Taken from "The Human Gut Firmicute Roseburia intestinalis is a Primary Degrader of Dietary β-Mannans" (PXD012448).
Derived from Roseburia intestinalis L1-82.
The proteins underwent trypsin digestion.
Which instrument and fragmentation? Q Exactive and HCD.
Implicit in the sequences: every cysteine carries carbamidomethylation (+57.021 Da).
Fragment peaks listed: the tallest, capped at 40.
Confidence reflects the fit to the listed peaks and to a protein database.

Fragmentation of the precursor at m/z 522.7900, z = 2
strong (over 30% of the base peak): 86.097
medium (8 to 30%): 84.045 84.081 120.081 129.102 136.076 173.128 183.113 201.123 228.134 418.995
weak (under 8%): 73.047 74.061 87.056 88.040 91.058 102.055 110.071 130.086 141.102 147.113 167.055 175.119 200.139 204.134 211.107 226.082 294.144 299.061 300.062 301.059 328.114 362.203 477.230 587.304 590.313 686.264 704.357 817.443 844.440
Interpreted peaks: T immonium 74.061; K-NH3 immonium 84.081; L/I immonium 86.097; N immonium 87.056; D immonium 88.040; y1-H2O 129.102; y1-NH3 130.086; y1 147.113; a2 200.139; y2 204.134; b2-NH3 211.107; b2 228.134; y4 362.203; y5 477.230; y6 590.313; y7 704.357; y8 817.443
Putative peptide: INLNIDGTGK
Assignment confidence: 99%
Modifications: none; Formula: C44H77N13O16; Matched intensity: 55%; Bond coverage: 7 of 9; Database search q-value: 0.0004; Species: Roseburia intestinalis